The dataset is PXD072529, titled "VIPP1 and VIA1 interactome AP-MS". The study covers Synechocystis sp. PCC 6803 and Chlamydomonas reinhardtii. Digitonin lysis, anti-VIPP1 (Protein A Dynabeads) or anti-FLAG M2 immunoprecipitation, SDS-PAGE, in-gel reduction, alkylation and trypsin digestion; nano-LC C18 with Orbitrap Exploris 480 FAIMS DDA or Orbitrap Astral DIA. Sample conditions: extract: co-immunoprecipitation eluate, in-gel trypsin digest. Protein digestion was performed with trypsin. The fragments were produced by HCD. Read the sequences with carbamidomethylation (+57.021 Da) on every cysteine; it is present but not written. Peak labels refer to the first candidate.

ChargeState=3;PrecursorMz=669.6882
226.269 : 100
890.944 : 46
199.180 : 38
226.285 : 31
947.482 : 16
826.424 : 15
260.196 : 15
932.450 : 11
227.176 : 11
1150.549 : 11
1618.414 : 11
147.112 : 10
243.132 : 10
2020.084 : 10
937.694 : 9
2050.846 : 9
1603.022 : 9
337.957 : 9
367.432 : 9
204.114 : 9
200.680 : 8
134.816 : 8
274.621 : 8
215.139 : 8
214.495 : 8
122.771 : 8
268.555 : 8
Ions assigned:
147.112: y(1) +K
260.196: y(2) +L
826.424: y(13)^2
890.944: y(14)^2 +E
947.482: y(15)^2 +L
227.176: b(2) +IL
199.180: a(2)
What it could be: {"ILELW[+3.9949]DRLDAFNEQLK": "35%"}
Measured neutral mass: 2006.043 Da